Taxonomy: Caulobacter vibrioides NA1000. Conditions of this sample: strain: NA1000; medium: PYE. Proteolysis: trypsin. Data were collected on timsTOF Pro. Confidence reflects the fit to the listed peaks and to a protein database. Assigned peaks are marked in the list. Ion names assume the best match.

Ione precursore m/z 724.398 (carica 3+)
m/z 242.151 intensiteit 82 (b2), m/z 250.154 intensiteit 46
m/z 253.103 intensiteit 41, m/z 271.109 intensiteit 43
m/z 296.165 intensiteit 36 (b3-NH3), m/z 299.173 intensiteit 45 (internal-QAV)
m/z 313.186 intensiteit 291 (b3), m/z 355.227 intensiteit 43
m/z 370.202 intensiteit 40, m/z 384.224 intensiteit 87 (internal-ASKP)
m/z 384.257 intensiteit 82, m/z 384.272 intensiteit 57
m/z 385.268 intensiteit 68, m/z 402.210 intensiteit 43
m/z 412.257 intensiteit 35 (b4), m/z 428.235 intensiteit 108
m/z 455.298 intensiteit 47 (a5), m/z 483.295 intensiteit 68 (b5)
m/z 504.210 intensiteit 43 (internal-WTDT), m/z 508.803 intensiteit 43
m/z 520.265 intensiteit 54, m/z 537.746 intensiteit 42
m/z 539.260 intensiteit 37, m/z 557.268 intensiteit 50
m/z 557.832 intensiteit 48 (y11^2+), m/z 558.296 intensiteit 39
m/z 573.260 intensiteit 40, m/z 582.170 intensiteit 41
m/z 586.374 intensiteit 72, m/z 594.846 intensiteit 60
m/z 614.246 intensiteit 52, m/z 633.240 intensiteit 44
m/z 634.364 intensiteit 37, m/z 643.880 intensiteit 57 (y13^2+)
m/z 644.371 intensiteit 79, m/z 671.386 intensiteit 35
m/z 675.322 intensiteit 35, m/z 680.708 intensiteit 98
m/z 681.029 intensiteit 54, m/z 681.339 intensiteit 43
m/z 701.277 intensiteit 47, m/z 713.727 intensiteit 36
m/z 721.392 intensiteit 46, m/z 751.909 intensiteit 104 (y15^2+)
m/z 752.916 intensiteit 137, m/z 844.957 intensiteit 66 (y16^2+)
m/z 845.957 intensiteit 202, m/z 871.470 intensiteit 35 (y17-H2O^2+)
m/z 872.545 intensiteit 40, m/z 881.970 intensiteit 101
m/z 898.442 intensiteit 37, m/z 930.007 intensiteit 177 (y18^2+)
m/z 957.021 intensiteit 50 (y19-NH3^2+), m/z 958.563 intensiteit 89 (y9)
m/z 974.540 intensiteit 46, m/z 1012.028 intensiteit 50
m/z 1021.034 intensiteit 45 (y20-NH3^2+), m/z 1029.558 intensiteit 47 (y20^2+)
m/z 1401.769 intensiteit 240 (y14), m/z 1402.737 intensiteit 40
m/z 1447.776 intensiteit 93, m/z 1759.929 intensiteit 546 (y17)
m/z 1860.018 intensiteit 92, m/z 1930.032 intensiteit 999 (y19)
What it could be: {"IQAVAWTDTAVGSASKPLTVR": 0.99}
PTMs: none
Chemical formula: C96H159N27O30
Calculated monoisotopic mass: 2170.1746 Da
Intensity explained: 57%
Protein's organism: Caulobacter vibrioides
Precursor neutral mass: 2170.172 Da
Order not fixed by the main ion series: T9-A10, V11-G12, S13-R21